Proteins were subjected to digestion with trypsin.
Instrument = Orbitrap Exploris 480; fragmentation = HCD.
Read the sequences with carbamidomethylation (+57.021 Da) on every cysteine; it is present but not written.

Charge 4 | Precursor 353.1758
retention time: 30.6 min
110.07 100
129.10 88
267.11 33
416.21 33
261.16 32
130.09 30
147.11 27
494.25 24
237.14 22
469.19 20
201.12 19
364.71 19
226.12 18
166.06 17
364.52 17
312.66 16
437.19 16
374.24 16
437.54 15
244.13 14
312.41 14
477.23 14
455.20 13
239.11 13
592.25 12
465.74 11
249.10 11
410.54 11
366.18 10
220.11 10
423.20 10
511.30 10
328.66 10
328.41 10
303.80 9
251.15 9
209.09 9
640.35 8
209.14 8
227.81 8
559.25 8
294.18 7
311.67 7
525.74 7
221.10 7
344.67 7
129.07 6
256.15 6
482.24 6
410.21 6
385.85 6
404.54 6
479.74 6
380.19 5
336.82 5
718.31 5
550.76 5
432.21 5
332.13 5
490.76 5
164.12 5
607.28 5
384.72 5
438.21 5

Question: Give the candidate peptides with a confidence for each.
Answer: VHEM[+15.9949]EKEHLNK
Conf.: secure, 99%
Lower-ranked matches: -

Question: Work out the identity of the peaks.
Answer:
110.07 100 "imm. H"
129.10 88 "y1-H2O"
267.11 33 "n/a"
416.21 33 "n/a"
261.16 32 "y2"
130.09 30 "y1-NH3"
147.11 27 "y1"
494.25 24 "n/a"
237.14 22 "b2"
469.19 20 "n/a"
201.12 19 "n/a"
364.71 19 "n/a"
226.12 18 "n/a"
166.06 17 "n/a"
364.52 17 "n/a"
312.66 16 "n/a"
437.19 16 "n/a"
374.24 16 "y3"
437.54 15 "y10^3+"
244.13 14 "y2-NH3"
312.41 14 "n/a"
477.23 14 "n/a"
455.20 13 "n/a"
239.11 13 "n/a"
592.25 12 "n/a"
465.74 11 "n/a"
249.10 11 "n/a"
410.54 11 "n/a"
366.18 10 "b3"
220.11 10 "n/a"
423.20 10 "n/a"
511.30 10 "y4"
328.66 10 "y10^4+ isotope"
328.41 10 "y10^4+"
303.80 9 "n/a"
251.15 9 "n/a"
209.09 9 "n/a"
640.35 8 "y5"
209.14 8 "a2"
227.81 8 "n/a"
559.25 8 "n/a"
294.18 7 "n/a"
311.67 7 "y5-H2O^2+"
525.74 7 "n/a"
221.10 7 "n/a"
344.67 7 "n/a"
129.07 6 "n/a"
256.15 6 "y4^2+"
482.24 6 "n/a"
410.21 6 "n/a"
385.85 6 "n/a"
404.54 6 "n/a"
479.74 6 "n/a"
380.19 5 "n/a"
336.82 5 "n/a"
718.31 5 "n/a"
550.76 5 "n/a"
432.21 5 "n/a"
332.13 5 "n/a"
490.76 5 "n/a"
164.12 5 "n/a"
607.28 5 "n/a"
384.72 5 "y6^2+"
438.21 5 "n/a"